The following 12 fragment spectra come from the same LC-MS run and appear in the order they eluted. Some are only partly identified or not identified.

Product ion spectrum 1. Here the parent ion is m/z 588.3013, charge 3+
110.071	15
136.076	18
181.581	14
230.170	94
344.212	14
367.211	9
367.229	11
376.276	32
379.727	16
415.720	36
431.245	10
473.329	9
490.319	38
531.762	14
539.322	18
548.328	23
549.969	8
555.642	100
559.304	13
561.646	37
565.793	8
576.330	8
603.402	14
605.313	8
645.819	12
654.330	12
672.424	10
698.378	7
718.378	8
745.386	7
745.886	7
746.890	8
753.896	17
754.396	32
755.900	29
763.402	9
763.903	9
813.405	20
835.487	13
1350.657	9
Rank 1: (tmt)-NSQRDYS(ph)LNK(tmt) (99%)
Modifications: a TMT 6/10/11-plex tag on the N-terminus, phosphorylation on S7 and a TMT 6/10/11-plex tag on K10
Monoisotopic mass: 1761.8817 Da
Peak identities:
immonium Y 136.076
whole tag 230.170
b(1) 344.212
y(1) 376.276
b(5)^2+ 415.720
b(2) 431.245
y(2) 490.319
b(7)-98^2+ 531.762
parent-98^3+ 555.642
b(3) 559.304
y(3) 603.402
y(4)-98 672.424
b(4)-17 698.378
b(5)-17 813.405
y(5)-98 835.487

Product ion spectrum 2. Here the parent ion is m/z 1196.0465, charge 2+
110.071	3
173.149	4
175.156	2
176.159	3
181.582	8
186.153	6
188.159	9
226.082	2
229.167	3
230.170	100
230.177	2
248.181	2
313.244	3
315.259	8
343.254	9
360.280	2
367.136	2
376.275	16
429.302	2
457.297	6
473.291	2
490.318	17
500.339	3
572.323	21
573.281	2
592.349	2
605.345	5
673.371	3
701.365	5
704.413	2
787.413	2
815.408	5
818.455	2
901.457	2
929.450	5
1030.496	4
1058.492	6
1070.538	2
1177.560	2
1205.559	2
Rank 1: (tmt)-LNDENNEFSS(ph)NNVDNK(tmt) (50%); (tmt)-LNDENNEFS(ph)SNNVDNK(tmt) (50%)
Peak identities for the first candidate:
whole tag 230.170
a(1) 315.259
b(1) 343.254
y(1) 376.275
a(2) 429.302
b(2) 457.297
y(2)-17 473.291
y(2) 490.318
b(3) 572.323
y(3) 605.345
a(4) 673.371
b(4) 701.365
y(4) 704.413
a(5) 787.413
b(5) 815.408
y(5) 818.455
a(6) 901.457
b(6) 929.450
a(7) 1030.496
b(7) 1058.492
a(8) 1177.560
b(8) 1205.559

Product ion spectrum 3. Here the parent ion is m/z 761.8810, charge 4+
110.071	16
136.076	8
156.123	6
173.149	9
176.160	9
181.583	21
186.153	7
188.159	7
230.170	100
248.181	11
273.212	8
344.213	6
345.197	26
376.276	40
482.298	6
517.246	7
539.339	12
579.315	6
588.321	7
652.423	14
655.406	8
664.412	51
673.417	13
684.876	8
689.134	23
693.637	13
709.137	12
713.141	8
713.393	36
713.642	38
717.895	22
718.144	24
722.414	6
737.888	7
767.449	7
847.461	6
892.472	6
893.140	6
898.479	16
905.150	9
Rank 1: (tmt)-NGDS(ph)VK(tmt)NGDS(ph)VK(tmt)NDDIYK(tmt) (90%)
Modifications: a TMT 6/10/11-plex tag on the N-terminus, phosphorylation on S4, a TMT 6/10/11-plex tag on K6, phosphorylation on S10, a TMT 6/10/11-plex tag on K12 and a TMT 6/10/11-plex tag on K18
Monoisotopic mass: 3043.5076 Da
Peak identities:
immonium Y 136.076
whole tag 230.170
b(1) 344.213
y(1) 376.276
y(2) 539.339
y(3) 652.423
y(4) 767.449
y(11)-98^2+ 847.461

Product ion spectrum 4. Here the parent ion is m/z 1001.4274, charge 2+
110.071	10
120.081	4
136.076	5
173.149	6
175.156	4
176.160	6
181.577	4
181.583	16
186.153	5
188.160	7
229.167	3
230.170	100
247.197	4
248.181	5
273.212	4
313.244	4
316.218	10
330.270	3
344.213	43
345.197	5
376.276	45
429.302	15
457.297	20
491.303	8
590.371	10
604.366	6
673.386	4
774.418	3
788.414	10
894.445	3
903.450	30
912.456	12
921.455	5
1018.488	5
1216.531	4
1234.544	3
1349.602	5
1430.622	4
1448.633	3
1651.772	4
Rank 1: (tmt)-NIFS(ph)DDES(ph)DVDK(tmt) (99%)
Modifications: a TMT 6/10/11-plex tag on the N-terminus, phosphorylation on S4, phosphorylation on S8 and a TMT 6/10/11-plex tag on K12
Monoisotopic mass: 2000.8423 Da
Peak identities:
immonium F 120.081
whole tag 230.170
a(1) 316.218
b(1) 344.213
y(1) 376.276
a(2) 429.302
b(2) 457.297
y(2) 491.303
y(3) 590.371
b(3) 604.366
b(4)-98 673.386
y(5)-98 774.418
b(5)-98 788.414
y(7)-98 1018.488

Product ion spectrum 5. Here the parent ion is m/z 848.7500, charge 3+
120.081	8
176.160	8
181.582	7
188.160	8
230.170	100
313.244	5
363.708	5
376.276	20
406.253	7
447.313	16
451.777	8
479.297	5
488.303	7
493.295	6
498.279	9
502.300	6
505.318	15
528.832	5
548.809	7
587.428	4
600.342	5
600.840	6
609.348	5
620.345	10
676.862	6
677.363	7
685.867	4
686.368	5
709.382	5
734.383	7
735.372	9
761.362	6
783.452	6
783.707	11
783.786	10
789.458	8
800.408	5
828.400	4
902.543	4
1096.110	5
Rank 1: (tmt)-REPNISS(ph)FIDNLNDDEK(tmt) (55%); (tmt)-REPNIS(ph)SFIDNLNDDEK(tmt) (35%)
Peak identities for the first candidate:
immonium F 120.081
whole tag 230.170
b(4)^2+ 363.708
y(1) 376.276
y(2) 505.318
y(3) 620.345
b(10)-98^2+ 685.867
b(10)-98^2+ isotope 686.368
b(4)-17 709.382
y(4) 735.372

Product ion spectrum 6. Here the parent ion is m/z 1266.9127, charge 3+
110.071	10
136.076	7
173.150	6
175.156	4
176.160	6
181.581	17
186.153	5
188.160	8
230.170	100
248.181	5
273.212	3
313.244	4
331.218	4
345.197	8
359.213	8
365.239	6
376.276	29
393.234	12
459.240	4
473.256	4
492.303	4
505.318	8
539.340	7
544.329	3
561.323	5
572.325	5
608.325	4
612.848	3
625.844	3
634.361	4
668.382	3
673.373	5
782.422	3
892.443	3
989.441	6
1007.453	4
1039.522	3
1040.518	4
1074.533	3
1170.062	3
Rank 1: (tmt)-ENYK(tmt)QEIS(ph)EGS(ph)INYEDELFEEEEK(tmt) (45%); (tmt)-ENYK(tmt)QEISEGS(ph)INY(ph)EDELFEEEEK(tmt) (20%); (tmt)-ENYK(tmt)QEIS(ph)EGSINY(ph)EDELFEEEEK(tmt) (20%)
Peak identities for the first candidate:
immonium Y 136.076
whole tag 230.170
a(1) 331.218
b(1) 359.213
y(1) 376.276
b(2) 473.256
y(2) 505.318
b(5)^2+ 561.323
a(3) 608.325
b(6)^2+ 625.844
y(3) 634.361
y(5) 892.443
y(6) 1039.522

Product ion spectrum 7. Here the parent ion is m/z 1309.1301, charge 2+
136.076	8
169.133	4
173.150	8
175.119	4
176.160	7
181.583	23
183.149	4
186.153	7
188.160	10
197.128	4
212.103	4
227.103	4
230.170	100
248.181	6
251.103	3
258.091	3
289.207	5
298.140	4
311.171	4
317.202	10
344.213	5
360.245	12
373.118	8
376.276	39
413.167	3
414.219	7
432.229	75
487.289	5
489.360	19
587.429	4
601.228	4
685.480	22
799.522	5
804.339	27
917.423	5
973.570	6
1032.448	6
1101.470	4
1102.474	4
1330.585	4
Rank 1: (tmt)-SDPC(cam)DLDS(ph)IDYEVNPVLK(tmt) (70%); (tmt)-SDPC(cam)DLDSIDY(ph)EVNPVLK(tmt) (30%)
Peak identities for the first candidate:
immonium Y 136.076
int PV-28 169.133
int PV 197.128
int NP 212.103
whole tag 230.170
int PC(cam) 258.091
a(1) 289.207
int VNP 311.171
b(1) 317.202
int DPC(cam) 373.118
y(1) 376.276
b(2)-18 414.219
b(2) 432.229
y(2) 489.360
int PC(cam)DLD 601.228
y(4) 685.480
y(5) 799.522
b(5) 804.339
b(6) 917.423
b(7) 1032.448
b(8)-98 1101.470
b(8)-98 isotope 1102.474

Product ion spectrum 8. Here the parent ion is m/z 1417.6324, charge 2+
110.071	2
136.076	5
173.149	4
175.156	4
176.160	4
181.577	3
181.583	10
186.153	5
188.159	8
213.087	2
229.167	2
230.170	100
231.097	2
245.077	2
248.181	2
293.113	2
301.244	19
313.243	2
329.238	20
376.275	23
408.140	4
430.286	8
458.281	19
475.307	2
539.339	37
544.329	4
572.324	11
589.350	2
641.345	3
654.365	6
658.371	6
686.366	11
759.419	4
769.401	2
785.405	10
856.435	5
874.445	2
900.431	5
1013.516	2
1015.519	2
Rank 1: (tmt)-VENNTSMT(ph)EYEDVIDMDYK(tmt) (45%); (tmt)-VENNTSMTEY(ph)EDVIDMDYK(tmt) (40%); (tmt)-VENNTS(ph)MTEYEDVIDMDYK(tmt) (10%); (tmt)-VENNT(ph)SMTEYEDVIDMDYK(tmt) (5%)
Peak identities for the first candidate:
immonium Y 136.076
whole tag 230.170
int ED 245.077
int EY 293.113
a(1) 301.244
b(1) 329.238
y(1) 376.275
int YED 408.140
a(2) 430.286
b(2) 458.281
y(2) 539.339
a(3) 544.329
b(3) 572.324
y(3) 654.365
a(4) 658.371
b(4) 686.366
b(5)-18 769.401
y(4) 785.405
b(6)-18 856.435
b(6) 874.445
y(5) 900.431
y(6) 1013.516

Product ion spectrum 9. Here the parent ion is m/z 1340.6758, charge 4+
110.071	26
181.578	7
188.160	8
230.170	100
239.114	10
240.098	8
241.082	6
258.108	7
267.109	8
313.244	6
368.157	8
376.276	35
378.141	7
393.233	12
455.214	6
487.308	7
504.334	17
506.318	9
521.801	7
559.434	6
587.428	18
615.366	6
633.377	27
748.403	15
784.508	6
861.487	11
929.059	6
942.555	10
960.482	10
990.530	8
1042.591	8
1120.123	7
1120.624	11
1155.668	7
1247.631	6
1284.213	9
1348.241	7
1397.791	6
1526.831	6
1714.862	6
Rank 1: (tmt)-K(tmt)QS(ph)EEIIEEK(tmt)PEEVVEQVEETHEEPLEQEQELDEQK(tmt) (90%)
Modifications: a TMT 6/10/11-plex tag on the N-terminus, a TMT 6/10/11-plex tag on K1, phosphorylation on S3, a TMT 6/10/11-plex tag on K10 and a TMT 6/10/11-plex tag on K36
Monoisotopic mass: 5358.6579 Da
Peak identities:
immonium H 110.071
whole tag 230.170
int TH 239.114
int EQ-18 240.098
int EQ 258.108
int HE 267.109
int ETH 368.157
y(1) 376.276
int PEEV 455.214
y(2)-17 487.308
y(2) 504.334
b(5)-98^2+ 521.801
a(1) 559.434
b(1) 587.428
y(3)-18 615.366
y(3) 633.377
y(4) 748.403
b(3)-98 784.508
y(5) 861.487
b(10)-98^2+ 942.555
y(6) 990.530
b(5)-98 1042.591
b(13)-98^2+ 1120.123
b(13)-98^2+ isotope 1120.624
b(6)-98 1155.668
y(8) 1247.631
b(8)-98 1397.791
y(12) 1714.862

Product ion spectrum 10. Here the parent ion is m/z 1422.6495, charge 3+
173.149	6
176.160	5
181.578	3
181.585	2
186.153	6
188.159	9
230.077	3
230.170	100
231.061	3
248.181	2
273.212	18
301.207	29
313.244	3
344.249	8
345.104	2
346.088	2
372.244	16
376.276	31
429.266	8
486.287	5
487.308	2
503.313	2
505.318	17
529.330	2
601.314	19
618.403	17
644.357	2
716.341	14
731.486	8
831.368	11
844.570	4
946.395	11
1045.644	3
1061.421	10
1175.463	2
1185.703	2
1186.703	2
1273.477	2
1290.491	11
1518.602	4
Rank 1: (tmt)-AAGGDDDDDNDIDLFGDDDDNTK(tmt)DS(ph)ASNLLLEK(tmt) (80%); (tmt)-AAGGDDDDDNDIDLFGDDDDNT(ph)K(tmt)DSASNLLLEK(tmt) (10%)
Peak identities for the first candidate:
int DN 230.077
whole tag 230.170
int DD 231.061
a(1) 273.212
b(1) 301.207
a(2) 344.249
int DDN 345.104
int DDD 346.088
b(2) 372.244
y(1) 376.276
b(3) 429.266
b(4) 486.287
y(2)-18 487.308
y(2) 505.318
b(5) 601.314
y(3) 618.403
b(6) 716.341
y(4) 731.486
b(7) 831.368
y(5) 844.570
b(8) 946.395
y(7) 1045.644
b(9) 1061.421
b(10) 1175.463
y(9)-98 1185.703
y(9)-98 isotope 1186.703
b(11) 1290.491
b(13) 1518.602

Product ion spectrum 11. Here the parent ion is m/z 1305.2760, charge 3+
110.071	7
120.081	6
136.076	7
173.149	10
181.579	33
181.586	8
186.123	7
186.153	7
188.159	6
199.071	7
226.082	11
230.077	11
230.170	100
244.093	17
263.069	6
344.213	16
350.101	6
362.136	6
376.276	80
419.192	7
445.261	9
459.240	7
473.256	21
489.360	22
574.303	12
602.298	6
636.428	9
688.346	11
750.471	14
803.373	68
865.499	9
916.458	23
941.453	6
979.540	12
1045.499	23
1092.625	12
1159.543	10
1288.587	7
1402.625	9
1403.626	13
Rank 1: (tmt)-NETNDLENENVVTSM(ox)DVS(ph)YENVLNDNFIK(tmt) (30%); (tmt)-NETNDLENENVVTS(ph)M(ox)DVSYENVLNDNFIK(tmt) (30%); (tmt)-NETNDLENENVVT(ph)SM(ox)DVSYENVLNDNFIK(tmt) (20%); (tmt)-NETNDLENENVVTSM(ox)DVSY(ph)ENVLNDNFIK(tmt) (15%)
Peak identities for the first candidate:
immonium F 120.081
immonium Y 136.076
int EN-18 226.082
int ND 230.077
whole tag 230.170
int EN 244.093
int M(ox)D 263.069
b(1) 344.213
int SM(ox)D 350.101
int M(ox)DV 362.136
y(1) 376.276
a(2) 445.261
b(2) 473.256
y(2) 489.360
b(3) 574.303
y(3) 636.428
b(4) 688.346
y(4) 750.471
b(5) 803.373
y(5) 865.499
b(6) 916.458
y(6) 979.540
b(7) 1045.499
y(7) 1092.625
b(8) 1159.543
b(9) 1288.587
b(10) 1402.625
b(10) isotope 1403.626

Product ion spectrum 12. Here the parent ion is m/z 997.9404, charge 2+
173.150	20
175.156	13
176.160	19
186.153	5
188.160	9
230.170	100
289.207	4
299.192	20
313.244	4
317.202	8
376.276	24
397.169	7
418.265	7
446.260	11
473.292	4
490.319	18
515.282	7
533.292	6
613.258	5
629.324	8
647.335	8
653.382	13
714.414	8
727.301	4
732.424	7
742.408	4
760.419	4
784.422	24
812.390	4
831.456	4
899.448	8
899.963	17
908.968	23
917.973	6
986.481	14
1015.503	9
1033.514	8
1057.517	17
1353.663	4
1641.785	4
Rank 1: (tmt)-S(ph)FSNIAS(ph)DMYNK(tmt) (95%); (tmt)-S(ph)FS(ph)NIASDMYNK(tmt) (5%)
Modifications: a TMT 6/10/11-plex tag on the N-terminus, phosphorylation on S1, phosphorylation on S7 and a TMT 6/10/11-plex tag on K12
Monoisotopic mass: 1993.8663 Da
Peak identities for the first candidate:
whole tag 230.170
y(1) 376.276
b(1) 397.169
b(2)-98 446.260
y(2)-17 473.292
y(2) 490.319
b(3)-98 533.292
b(3)-18 613.258
b(4)-98 647.335
y(3) 653.382
b(4)-18 727.301
b(5)-98 760.419
y(4) 784.422
b(6)-98 831.456
y(5) 899.448
y(10)-98 1353.663

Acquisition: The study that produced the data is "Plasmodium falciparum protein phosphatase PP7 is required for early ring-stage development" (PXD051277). The biological source of the sample is Plasmodium falciparum 3D7. Saponin-lysed schizont pellets, urea lysis, LysC/trypsin digestion, TMT10plex labelling and pooling, SMOAC (TiO2 then Fe-NTA) phosphopeptide enrichment, basic reversed-phase fractionation; Orbitrap Eclipse with HCD MS2 or SPS-MS3 acquisition. The sample: strain: 3D7 DiCre PP7-HA:loxP; material: schizonts (saponin-lysed parasite pellet); medium: RPMI 1640 with Albumax II in human erythrocytes; extract: SMOAC phosphopeptide enrichment, basic reversed-phase fractionation; tmt channels: vehicle (DMSO) vs rapamycin-induced PP7 disruption, 5 each; fraction: fraction 4. The proteins underwent trypsin digestion. Instrument used: Orbitrap Eclipse. Fragmentation used: HCD.